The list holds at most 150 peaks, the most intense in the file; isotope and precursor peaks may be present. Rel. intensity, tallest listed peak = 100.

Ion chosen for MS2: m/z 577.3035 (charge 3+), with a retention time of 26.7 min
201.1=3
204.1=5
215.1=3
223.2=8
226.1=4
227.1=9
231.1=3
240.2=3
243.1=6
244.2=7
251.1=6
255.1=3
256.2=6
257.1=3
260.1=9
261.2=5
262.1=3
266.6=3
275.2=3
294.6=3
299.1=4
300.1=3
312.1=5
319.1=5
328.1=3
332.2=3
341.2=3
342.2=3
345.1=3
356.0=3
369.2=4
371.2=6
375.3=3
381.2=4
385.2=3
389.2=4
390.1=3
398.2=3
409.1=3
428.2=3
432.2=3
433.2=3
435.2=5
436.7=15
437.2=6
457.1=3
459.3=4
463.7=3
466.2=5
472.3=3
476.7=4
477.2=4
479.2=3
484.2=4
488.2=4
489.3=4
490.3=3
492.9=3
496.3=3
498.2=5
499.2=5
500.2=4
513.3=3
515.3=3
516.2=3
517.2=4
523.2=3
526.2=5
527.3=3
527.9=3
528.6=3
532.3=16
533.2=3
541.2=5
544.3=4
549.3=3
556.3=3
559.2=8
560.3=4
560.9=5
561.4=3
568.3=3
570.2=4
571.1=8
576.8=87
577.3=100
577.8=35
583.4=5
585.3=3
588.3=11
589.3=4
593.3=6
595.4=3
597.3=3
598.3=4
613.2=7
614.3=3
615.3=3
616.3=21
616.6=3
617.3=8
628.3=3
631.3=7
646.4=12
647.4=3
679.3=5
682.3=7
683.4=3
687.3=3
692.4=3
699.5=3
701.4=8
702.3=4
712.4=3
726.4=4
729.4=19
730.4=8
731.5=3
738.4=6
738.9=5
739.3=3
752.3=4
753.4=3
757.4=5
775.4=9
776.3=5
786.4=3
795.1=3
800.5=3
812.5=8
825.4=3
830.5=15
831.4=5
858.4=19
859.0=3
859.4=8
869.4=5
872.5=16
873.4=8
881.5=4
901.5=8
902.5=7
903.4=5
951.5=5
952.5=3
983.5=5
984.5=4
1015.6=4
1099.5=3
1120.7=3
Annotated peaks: 260.1 y(2) +IK, 389.2 y(3) +E, 488.2 y(4) +V, 646.4 y(6) +GT, 775.4 y(7) +E, 872.5 y(8) +P, 436.7 y(8)++, 679.3 y(13)++, 517.2 b(5), 616.3 b(6) +V, 729.4 b(7) +L, 858.4 b(8) +E, 371.2 y(3)-H2O, 628.3 y(6)-H2O, 712.4 b(7)-NH3, 647.4 y(6) isotope, 730.4 b(7) isotope, 776.3 y(7) isotope, 873.4 y(8) isotope
Best candidate: ESRGSVLEPEGTVEIK, 99%
PTMs: none
Chemical formula: C73H124N20O28
Calculated monoisotopic mass: 1728.8894 Da
Mass error: -0.4 ppm
Matched intensity: 18%
Backbone bonds with an ion: 10 of 15
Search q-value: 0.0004
Protein: Acetyl-CoA carboxylase 1 (ACACA, Q13085)
Residues: 2112-2127
Taxon: Homo sapiens
Measured neutral mass: 1728.889 Da
Order not shown by the fragments: E1-R3, G4-S5, G11-T12, I15-K16

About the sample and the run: Sample source (organism): Homo sapiens. Recorded for this sample: strain: HEK293A; material: cells; genotype: co-transfected NTD-RRP1B and CTD-PP1g split TurboID; treatment: biotin labeling; time: 4 h biotin labeling; extract: streptavidin affinity purification, on-bead digestion. The protease here was trypsin. Acquired on LTQ Orbitrap with HCD. The fragment scans are low resolution (about ±0.5 m/z).